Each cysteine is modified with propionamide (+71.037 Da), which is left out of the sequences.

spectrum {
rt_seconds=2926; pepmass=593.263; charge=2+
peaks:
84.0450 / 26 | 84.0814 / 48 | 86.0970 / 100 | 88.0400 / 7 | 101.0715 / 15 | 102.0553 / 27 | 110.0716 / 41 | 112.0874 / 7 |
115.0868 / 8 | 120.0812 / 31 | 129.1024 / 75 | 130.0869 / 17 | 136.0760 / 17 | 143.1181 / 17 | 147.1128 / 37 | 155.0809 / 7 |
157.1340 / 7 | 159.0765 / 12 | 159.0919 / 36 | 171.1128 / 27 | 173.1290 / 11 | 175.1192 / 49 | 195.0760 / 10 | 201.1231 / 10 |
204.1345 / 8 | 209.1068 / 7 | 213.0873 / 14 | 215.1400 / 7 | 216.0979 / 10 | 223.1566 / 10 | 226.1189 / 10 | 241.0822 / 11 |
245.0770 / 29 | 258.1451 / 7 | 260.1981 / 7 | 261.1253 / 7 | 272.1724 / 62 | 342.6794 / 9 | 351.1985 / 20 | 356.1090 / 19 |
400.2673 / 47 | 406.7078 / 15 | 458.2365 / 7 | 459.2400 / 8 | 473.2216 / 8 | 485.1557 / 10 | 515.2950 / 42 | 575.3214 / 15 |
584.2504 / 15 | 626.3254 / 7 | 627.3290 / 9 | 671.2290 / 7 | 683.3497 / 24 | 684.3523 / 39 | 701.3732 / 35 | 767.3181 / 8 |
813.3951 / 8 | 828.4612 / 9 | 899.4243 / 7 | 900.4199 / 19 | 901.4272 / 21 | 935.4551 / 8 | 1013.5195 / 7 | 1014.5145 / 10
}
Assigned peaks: {"272.1724": "y2", "175.1192": "y1", "84.0814": "imm. K-NH3", "400.2673": "y3", "515.2950": "y4", "684.3523": "y5-NH3", "159.0919": "imm. W", "701.3732": "y5", "102.0553": "imm. E", "84.0450": "a1", "356.1090": "b3", "406.7078": "y6-H2O(2+)", "101.0715": "imm. Q", "213.0873": "a2", "241.0822": "b2", "485.1557": "b4", "342.6794": "y5-NH3(2+)", "813.3951": "y6-NH3", "473.2216": "y7(2+)", "88.0400": "imm. D", "671.2290": "b5", "112.0874": "imm. R-NH3"}
Sequences that fit: {"(pyro)-QEDEWDKPR": "very high, 99%"}
Chemical formula: C51H72N14O19
Monoisotopic mass: 1184.5098 Da
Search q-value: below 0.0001
Species: Homo sapiens
Measured neutral mass: 1184.511 Da

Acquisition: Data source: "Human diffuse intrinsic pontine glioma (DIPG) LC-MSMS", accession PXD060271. The sample was prepared from Homo sapiens. For digestion, trypsin was used. Acquisition details: instrument Q Exactive HF, fragmentation HCD.